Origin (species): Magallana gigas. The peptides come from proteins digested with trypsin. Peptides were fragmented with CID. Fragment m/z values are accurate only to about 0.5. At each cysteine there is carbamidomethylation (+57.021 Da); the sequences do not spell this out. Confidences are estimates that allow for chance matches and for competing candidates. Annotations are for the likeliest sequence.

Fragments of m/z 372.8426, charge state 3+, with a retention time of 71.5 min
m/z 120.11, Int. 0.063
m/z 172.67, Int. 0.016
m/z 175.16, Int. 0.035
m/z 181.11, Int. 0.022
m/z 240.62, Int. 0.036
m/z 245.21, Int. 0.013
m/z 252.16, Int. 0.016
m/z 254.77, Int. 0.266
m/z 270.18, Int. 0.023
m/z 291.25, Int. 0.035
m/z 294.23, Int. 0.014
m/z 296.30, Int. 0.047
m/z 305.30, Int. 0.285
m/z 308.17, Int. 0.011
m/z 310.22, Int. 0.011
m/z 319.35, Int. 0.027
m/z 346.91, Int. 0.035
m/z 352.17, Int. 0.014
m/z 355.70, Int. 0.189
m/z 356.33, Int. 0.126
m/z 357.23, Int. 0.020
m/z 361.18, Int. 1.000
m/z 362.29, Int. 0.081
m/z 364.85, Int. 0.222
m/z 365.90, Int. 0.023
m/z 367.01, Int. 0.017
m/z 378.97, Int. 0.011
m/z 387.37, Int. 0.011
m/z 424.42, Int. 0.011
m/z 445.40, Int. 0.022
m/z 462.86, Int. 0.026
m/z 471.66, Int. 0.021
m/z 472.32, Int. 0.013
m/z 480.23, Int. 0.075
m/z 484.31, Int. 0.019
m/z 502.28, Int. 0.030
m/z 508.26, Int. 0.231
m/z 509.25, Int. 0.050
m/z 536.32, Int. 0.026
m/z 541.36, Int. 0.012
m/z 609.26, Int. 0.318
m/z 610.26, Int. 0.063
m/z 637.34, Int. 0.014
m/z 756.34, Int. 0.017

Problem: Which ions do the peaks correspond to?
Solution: y1 +R = 175.16, y2 +W = 361.18, y2²⁺ = 181.11, y3 +F = 508.26, y3²⁺ = 254.77, y4 +E = 637.34, y4²⁺ = 319.35, b4 = 480.23, b4²⁺ = 240.62, b5 +E = 609.26, b5²⁺ = 305.30, b6 +F = 756.34, b7²⁺ +W = 471.66, b5-H2O²⁺ = 296.30, b7-H2O²⁺ = 462.86, imm. F = 120.11, y2+i = 362.29, y3+i = 509.25, b5+i = 610.26

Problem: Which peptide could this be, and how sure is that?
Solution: NHIDEFWR
How sure: 90%